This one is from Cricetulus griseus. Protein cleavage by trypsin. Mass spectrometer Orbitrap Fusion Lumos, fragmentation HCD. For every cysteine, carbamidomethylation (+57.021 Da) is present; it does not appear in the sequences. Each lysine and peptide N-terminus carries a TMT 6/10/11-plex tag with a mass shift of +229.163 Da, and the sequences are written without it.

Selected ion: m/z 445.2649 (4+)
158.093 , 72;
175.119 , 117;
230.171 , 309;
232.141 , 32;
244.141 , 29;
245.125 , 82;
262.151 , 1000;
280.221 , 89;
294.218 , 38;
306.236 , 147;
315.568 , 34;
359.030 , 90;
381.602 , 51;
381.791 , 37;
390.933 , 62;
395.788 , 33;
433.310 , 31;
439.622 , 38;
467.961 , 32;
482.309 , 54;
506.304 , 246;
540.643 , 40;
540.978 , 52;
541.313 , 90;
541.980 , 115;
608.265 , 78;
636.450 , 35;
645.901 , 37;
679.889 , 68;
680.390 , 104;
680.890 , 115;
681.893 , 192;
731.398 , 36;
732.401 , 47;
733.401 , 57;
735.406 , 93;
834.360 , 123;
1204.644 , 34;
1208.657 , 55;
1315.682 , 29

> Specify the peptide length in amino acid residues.
10 residues.

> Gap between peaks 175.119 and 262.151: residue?
Gap 87.032: serine (S), residue mass 87.032.

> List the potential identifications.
{"KKPESSGDSR": "secure, 99%"}

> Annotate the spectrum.
175.119 = y1+, 262.151 = y2+, 608.265 = y6+, 834.360 = y8+, 294.218 = b1++, 315.568 = b2+++, 390.933 = b4+++, 467.961 = b7+++, 506.304 = b8+++, 158.093 = y1-NH3+, 244.141 = y2-H2O+, 245.125 = y2-NH3+, 230.171 = whole tag

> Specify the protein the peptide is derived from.
Eukaryotic translation initiation factor 3 subunit C (LOC100754077, A0A9J7FLA0), residues 199 to 208; the same sequence is also encoded elsewhere (other genes: 1).

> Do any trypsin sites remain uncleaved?
1 missed: after K1.

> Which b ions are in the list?
b1, b2, b4, b7 and b8.

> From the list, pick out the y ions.
y1, y2, y6 and y8.